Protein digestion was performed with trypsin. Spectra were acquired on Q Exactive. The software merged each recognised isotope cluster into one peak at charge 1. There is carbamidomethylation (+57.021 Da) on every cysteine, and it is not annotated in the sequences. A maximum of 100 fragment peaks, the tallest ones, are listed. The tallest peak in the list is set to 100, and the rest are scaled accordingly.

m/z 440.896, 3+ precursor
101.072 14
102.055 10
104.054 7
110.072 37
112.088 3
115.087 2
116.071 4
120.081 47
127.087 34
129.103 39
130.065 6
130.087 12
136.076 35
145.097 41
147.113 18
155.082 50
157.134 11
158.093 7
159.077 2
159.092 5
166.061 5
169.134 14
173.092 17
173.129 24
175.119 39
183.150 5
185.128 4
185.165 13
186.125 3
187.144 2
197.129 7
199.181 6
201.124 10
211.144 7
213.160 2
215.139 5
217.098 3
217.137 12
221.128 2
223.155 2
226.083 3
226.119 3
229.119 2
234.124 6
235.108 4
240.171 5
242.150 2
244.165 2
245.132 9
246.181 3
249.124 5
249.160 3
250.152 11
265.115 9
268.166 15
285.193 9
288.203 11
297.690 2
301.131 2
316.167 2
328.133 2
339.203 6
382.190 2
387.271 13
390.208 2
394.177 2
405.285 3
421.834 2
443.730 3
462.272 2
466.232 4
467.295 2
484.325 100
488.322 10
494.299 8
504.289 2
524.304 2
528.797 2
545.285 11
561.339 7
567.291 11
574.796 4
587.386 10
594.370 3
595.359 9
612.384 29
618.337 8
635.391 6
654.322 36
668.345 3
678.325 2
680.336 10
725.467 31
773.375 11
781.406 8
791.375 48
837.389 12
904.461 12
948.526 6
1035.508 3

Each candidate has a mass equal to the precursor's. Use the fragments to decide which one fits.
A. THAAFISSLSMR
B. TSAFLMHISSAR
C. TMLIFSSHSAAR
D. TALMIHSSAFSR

Answer: D (TALMIHSSAFSR). Tally of matched b and y ions: 2 for A, 1 for B, 1 for C and 8 for D.

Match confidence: 0.99
Ions assigned:
175.119 → y1
567.291 → y5
654.322 → y6
791.375 → y7
904.461 → y8
1035.508 → y9
574.796 → y10++
173.092 → b2
158.093 → y1-NH3
773.375 → y7-H2O
443.730 → y8-H2O++
155.082 → b2-H2O
268.166 → b3-H2O
145.097 → a2
316.167 → ALM internal
382.190 → MIH internal
104.054 → imm M
110.072 → imm H
112.088 → imm R-NH3
120.081 → imm F